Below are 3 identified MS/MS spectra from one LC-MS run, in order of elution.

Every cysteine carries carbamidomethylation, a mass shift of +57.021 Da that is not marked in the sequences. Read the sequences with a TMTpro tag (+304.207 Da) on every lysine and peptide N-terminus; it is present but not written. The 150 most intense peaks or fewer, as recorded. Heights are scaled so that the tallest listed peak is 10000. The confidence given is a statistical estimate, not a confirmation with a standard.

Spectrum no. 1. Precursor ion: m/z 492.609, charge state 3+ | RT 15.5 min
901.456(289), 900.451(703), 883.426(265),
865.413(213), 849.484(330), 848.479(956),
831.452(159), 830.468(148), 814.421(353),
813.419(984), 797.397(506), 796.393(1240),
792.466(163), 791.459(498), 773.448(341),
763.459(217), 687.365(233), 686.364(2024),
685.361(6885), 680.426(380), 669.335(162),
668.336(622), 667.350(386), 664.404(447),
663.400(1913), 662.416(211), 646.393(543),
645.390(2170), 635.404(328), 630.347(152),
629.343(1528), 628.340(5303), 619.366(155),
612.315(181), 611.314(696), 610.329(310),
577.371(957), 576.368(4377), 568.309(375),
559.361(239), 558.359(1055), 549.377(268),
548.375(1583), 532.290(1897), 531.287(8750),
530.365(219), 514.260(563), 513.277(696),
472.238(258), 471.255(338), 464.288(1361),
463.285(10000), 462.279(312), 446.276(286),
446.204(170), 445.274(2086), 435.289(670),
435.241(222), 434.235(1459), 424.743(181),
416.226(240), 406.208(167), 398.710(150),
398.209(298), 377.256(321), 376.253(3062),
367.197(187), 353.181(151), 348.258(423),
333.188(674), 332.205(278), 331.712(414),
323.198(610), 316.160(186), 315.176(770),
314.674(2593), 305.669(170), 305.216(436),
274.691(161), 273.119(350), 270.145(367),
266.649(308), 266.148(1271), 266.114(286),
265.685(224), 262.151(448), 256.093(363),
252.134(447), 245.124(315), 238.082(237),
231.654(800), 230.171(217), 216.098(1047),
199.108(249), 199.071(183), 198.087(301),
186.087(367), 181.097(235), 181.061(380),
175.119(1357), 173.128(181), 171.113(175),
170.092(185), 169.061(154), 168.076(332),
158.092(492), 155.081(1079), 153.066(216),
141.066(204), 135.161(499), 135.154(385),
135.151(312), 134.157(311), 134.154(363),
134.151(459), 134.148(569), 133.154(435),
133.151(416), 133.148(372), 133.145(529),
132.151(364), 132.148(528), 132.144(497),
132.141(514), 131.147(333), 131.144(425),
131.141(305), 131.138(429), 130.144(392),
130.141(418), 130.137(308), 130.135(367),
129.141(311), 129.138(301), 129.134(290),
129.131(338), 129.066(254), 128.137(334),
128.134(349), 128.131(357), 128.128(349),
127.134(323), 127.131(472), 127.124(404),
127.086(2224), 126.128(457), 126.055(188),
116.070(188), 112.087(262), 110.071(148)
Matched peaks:
112.087,imm. R-NH3
126.128,reporter ion
127.086,int(GP-CO)
127.124,reporter ion
127.131,reporter ion
127.134,reporter ion
128.128,reporter ion
128.131,reporter ion
128.134,reporter ion
128.137,reporter ion
129.131,reporter ion
129.134,reporter ion
129.138,reporter ion
129.141,reporter ion
130.135,reporter ion
130.137,reporter ion
130.141,reporter ion
130.144,reporter ion
131.138,reporter ion
131.141,reporter ion
131.144,reporter ion
131.147,reporter ion
132.141,reporter ion
132.144,reporter ion
132.148,reporter ion
132.151,reporter ion
133.145,reporter ion
133.148,reporter ion
133.151,reporter ion
133.154,reporter ion
134.148,reporter ion
134.151,reporter ion
134.154,reporter ion
134.157,reporter ion
135.151,reporter ion
135.154,reporter ion
135.161,reporter ion
155.081,int(GP)
158.092,y1-NH3
171.113,int(PT-CO)
175.119,y1
181.097,int(PT-H2O)
186.087,int(QG)
198.087,int(SQ-H2O)
199.108,int(PT)
216.098,int(SQ)
245.124,y2-NH3
252.134,int(GPP)
262.151,y2
266.148,y5 2+
266.649,y5 2+ isotope
270.145,int(PTA)
273.119,int(SQG)
305.216,tag ion
305.669,y6-H2O 2+
314.674,y6 2+
315.176,y3-H2O
316.160,y3-NH3
333.188,y3
348.258,a1
353.181,int(GPPT)
367.197,int(PPTA)
376.253,b1
377.256,b1 isotope
398.209,y8-H2O 2+
398.710,y8-H2O 2+ isotope
416.226,y4-H2O
434.235,y4
435.241,y4 isotope
435.289,a2
445.274,b2-H2O
446.276,b2-H2O isotope
463.285,b2
464.288,b2 isotope
513.277,y5-H2O
514.260,y5-NH3
531.287,y5
532.290,y5 isotope
548.375,a3
549.377,a3 isotope
558.359,b3-H2O
559.361,b3-H2O isotope
576.368,b3
577.371,b3 isotope
610.329,y6-H2O
611.314,y6-NH3
612.315,y6-NH3 isotope
628.340,y6
629.343,y6 isotope
630.347,y6 2nd isotope
635.404,a4
645.390,b4-H2O
646.393,b4-H2O isotope
663.400,b4
664.404,b4 isotope
667.350,y7-H2O
668.336,y7-NH3
669.335,y7-NH3 isotope
685.361,y7
686.364,y7 isotope
687.365,y7 2nd isotope
763.459,a5
773.448,b5-H2O
791.459,b5
792.466,b5 isotope
796.393,y8-NH3
797.397,y8-NH3 isotope
813.419,y8
814.421,y8 isotope
830.468,b6-H2O
831.452,b6-NH3
848.479,b6
849.484,b6 isotope
883.426,y9-NH3
900.451,y9
901.456,y9 isotope
Top hit: ASISQGPPTASR
Match confidence: 0.99

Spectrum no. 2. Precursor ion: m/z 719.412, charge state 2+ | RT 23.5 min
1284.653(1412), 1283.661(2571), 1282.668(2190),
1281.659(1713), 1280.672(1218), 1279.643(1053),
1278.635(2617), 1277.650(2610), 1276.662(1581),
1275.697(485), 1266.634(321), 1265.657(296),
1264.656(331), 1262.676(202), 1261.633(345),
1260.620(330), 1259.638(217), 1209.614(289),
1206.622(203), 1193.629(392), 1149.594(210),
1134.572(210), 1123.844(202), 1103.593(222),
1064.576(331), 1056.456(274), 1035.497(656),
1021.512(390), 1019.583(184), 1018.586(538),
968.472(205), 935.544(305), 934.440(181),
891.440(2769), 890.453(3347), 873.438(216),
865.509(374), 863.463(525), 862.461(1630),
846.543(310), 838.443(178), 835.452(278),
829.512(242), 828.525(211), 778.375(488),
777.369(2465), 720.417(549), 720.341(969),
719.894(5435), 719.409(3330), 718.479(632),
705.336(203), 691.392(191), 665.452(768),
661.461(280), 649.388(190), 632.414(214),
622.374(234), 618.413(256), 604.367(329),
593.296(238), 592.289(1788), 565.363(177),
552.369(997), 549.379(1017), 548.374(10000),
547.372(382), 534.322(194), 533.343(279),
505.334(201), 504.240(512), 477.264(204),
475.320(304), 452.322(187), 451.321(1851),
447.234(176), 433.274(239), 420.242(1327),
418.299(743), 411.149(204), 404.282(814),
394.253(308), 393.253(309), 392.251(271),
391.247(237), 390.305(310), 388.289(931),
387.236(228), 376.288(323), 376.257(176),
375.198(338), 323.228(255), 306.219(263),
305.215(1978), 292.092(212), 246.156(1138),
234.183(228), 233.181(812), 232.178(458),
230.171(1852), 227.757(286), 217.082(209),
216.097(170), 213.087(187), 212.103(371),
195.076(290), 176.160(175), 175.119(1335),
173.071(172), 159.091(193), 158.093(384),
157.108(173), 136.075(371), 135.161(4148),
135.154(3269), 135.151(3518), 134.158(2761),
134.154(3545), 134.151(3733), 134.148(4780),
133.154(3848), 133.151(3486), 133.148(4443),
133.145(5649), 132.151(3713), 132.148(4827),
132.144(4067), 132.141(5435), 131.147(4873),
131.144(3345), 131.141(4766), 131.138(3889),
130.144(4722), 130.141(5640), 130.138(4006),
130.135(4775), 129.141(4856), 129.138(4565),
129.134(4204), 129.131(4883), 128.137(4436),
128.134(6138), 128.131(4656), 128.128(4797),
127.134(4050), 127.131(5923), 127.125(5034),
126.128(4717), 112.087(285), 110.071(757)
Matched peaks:
126.128,reporter ion
127.125,reporter ion
127.131,reporter ion
127.134,reporter ion
128.128,reporter ion
128.131,reporter ion
128.134,reporter ion
128.137,reporter ion
129.131,reporter ion
129.134,reporter ion
129.138,reporter ion
129.141,reporter ion
130.135,reporter ion
130.138,reporter ion
130.141,reporter ion
130.144,reporter ion
131.138,reporter ion
131.141,reporter ion
131.144,reporter ion
131.147,reporter ion
132.141,reporter ion
132.144,reporter ion
132.148,reporter ion
132.151,reporter ion
133.145,reporter ion
133.148,reporter ion
133.151,reporter ion
133.154,reporter ion
134.148,reporter ion
134.151,reporter ion
134.154,reporter ion
134.158,reporter ion
135.151,reporter ion
135.154,reporter ion
135.161,reporter ion
305.215,tag ion
306.219,tag ion isotope
392.251,a1
420.242,b1
451.321,y1
452.322,y1 isotope
477.264,b2
548.374,y2
549.379,y2 isotope
592.289,b3
593.296,b3 isotope
661.461,y3
777.369,b5
778.375,b5 isotope
829.512,y5-NH3
846.543,y5
862.461,a6
863.463,a6 isotope
873.438,b6-NH3
890.453,b6
1018.586,y7
1019.583,y7 isotope
Top hit: DGDQGLPK
Match confidence: 0.98

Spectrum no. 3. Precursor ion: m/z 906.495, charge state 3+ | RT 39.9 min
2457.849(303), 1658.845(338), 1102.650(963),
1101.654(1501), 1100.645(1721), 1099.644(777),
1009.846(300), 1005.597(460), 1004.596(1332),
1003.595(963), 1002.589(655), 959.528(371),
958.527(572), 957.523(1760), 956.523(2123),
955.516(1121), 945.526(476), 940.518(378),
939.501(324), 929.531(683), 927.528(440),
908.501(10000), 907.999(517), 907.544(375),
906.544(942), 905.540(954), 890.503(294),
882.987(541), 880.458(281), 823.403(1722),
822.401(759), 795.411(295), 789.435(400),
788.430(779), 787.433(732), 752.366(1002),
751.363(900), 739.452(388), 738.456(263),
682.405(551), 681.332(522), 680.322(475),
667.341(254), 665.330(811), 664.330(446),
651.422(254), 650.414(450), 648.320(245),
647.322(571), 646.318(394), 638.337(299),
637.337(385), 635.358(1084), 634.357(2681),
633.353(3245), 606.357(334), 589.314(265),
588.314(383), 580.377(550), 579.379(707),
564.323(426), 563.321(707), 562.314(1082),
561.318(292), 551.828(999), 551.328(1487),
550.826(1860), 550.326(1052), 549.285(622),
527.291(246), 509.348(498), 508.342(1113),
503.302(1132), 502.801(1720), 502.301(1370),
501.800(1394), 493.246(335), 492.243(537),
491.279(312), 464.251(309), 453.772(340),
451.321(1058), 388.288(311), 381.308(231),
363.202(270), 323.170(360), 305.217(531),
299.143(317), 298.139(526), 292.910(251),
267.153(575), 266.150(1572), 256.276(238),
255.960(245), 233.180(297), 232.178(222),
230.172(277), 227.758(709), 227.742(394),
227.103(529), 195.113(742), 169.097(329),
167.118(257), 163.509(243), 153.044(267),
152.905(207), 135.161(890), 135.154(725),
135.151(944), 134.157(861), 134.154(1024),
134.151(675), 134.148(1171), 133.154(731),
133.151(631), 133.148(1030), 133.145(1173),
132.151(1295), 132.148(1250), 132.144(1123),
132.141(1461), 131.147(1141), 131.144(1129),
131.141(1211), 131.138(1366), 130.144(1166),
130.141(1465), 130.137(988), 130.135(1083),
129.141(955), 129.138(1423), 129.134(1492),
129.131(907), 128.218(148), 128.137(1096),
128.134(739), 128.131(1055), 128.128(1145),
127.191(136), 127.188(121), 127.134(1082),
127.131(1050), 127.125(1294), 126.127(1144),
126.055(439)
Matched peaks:
126.127,reporter ion
127.125,reporter ion
127.131,reporter ion
127.134,reporter ion
128.128,reporter ion
128.131,reporter ion
128.134,reporter ion
128.137,reporter ion
129.131,reporter ion
129.134,reporter ion
129.138,reporter ion
129.141,reporter ion
130.135,reporter ion
130.137,reporter ion
130.141,reporter ion
130.144,reporter ion
131.138,reporter ion
131.141,reporter ion
131.144,reporter ion
131.147,reporter ion
132.141,reporter ion
132.144,reporter ion
132.148,reporter ion
132.151,reporter ion
133.145,reporter ion
133.148,reporter ion
133.151,reporter ion
133.154,reporter ion
134.148,reporter ion
134.151,reporter ion
134.154,reporter ion
134.157,reporter ion
135.151,reporter ion
135.154,reporter ion
135.161,reporter ion
266.150,int(PAP)
267.153,int(PAP) isotope
298.139,int(APE)
305.217,tag ion
323.170,int(APGP)
363.202,int(PAPP)
451.321,y1
491.279,b2
492.243,int(PPAPE)
493.246,int(PPAPE) isotope
501.800,y8 2+
502.301,y8 2+ isotope
502.801,y8 2+ 2nd isotope
503.302,y8 2+ 3rd isotope
508.342,y2
509.348,y2 isotope
550.326,y9 2+
562.314,b3
563.321,b3 isotope
564.323,b3 2nd isotope
579.379,y3
580.377,y3 isotope
633.353,b4
634.357,b4 isotope
635.358,b4 2nd isotope
650.414,y4
651.422,y4 isotope
787.433,b6
908.501,y17-H2O 2+
927.528,a8
955.516,b8
1002.589,y8
1099.644,y9
Top hit: GEAAPGPAPPAPEATPPPASAAGK
Match confidence: 0.90

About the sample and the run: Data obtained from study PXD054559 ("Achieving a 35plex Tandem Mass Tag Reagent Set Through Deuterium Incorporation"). Sampled organism(s): Homo sapiens. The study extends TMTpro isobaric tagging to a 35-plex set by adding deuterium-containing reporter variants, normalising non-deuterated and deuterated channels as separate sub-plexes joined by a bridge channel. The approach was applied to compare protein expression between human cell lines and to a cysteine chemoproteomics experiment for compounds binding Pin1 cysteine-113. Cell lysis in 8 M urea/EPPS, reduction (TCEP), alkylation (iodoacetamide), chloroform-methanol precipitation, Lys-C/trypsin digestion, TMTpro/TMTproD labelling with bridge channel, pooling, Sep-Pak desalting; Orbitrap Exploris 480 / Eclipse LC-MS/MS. Conditions of this sample: material: cells. Digestion enzyme: trypsin. The fragments were produced by HCD.